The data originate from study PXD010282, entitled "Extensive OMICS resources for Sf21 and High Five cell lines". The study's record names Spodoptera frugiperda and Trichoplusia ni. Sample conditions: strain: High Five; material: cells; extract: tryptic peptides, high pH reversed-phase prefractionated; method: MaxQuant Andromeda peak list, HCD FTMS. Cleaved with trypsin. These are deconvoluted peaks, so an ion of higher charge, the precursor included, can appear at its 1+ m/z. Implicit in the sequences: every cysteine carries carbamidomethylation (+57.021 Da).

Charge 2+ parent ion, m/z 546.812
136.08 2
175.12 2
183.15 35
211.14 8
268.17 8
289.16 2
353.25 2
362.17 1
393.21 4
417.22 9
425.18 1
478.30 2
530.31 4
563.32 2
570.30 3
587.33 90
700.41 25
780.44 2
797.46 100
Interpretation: [Gln->pyro-Glu]-QAIPIGLQNR, 99%
Cleavages seen: 7 of 9; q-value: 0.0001; Precursor neutral mass: 1091.609 Da
Marked peaks:
m/z 175.12: y1
m/z 183.15: internal IP-28
m/z 211.14: internal IP
m/z 268.17: a3
m/z 289.16: y2
m/z 393.21: b4
m/z 417.22: y3
m/z 530.31: y4
m/z 563.32: b6
m/z 570.30: y5-17
m/z 587.33: y5
m/z 700.41: y6
m/z 780.44: y7-17
m/z 797.46: y7